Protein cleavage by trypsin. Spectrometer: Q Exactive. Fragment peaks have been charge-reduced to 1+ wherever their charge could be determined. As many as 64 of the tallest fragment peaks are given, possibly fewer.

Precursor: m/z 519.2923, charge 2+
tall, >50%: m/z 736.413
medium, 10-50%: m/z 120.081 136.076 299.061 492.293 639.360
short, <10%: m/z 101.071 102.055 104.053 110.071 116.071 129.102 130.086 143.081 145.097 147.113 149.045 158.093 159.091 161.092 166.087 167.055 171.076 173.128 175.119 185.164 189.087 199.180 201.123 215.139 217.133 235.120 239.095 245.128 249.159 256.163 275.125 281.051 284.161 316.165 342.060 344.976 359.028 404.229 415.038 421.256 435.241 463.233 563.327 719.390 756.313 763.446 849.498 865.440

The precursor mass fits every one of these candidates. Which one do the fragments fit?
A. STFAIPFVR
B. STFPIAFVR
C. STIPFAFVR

The answer is C, STIPFAFVR. Matches (b and y ions) = 4 for A, 5 for B and 7 for C.

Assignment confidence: confident, 99%
Ions assigned: 120.081 [F immonium], 158.093 [y1-NH3], 161.092 [a2], 171.076 [b2-H2O], 175.119 [y1], 189.087 [b2], 215.139 [internal-TI], 217.133 [internal-PF-CO], 245.128 [internal-PF], 284.161 [b3-H2O], 316.165 [internal-PFA], 404.229 [y3-NH3], 421.256 [y3], 463.233 [internal-PFAF], 492.293 [y4], 639.360 [y5], 719.390 [y6-NH3], 736.413 [y6], 849.498 [y7]